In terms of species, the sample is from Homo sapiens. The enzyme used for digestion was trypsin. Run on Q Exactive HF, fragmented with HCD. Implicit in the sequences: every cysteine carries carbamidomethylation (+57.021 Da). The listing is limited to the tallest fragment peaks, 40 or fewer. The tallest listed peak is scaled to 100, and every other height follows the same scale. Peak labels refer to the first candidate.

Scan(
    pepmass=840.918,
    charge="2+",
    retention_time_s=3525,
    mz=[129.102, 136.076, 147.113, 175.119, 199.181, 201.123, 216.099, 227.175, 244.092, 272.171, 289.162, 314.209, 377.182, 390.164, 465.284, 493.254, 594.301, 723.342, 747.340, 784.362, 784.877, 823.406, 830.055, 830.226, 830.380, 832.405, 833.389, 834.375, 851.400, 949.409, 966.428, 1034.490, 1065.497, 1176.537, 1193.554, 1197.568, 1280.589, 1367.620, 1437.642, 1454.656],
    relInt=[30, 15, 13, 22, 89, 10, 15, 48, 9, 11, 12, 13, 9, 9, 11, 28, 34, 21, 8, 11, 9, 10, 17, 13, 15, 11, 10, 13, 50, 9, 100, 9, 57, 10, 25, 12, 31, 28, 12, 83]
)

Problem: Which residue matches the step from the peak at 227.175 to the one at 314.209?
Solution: It works out to 87.034, which fits serine (S) (residue mass 87.032).

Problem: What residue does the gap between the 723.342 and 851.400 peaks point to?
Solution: Subtraction gives 128.058, which matches the residue mass of glutamine (Q) (128.059).

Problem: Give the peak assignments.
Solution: y1 +R = 175.119; y2 +N = 289.162; y4 +GF = 493.254; y5 +T = 594.301; y6 +E = 723.342; y7 +Q = 851.400; y8 +D = 966.428; y9 +V = 1065.497; y10 +Q = 1193.554; y11 +S = 1280.589; y12 +S = 1367.620; y13 +S = 1454.656; b2 +LI = 227.175; b3 +S = 314.209; y7-H2O = 833.389; y7-NH3 = 834.375; y8-NH3 = 949.409; y10-NH3 = 1176.537; a2 = 199.181; precursor-NH3²⁺ = 832.405; internal-IS = 201.123; internal-SQ = 216.099; internal-DQ = 244.092; internal-SSSQ = 390.164

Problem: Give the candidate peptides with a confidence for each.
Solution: LISSSQVDQETGFNR [0.99]

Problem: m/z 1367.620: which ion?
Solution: Peak m/z 1367.620 -> y12: the last 12 residues (SSQVDQETGFNR), charge 1+.

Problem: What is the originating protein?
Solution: E3 ubiquitin-protein ligase Praja-2 (PJA2, O43164), residues 321 to 335.

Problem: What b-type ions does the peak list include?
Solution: b2 and b3.

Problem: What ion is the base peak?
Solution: The peak at m/z 966.428 is the ion y8, which here means the last 8 residues (DQETGFNR), charge 1+.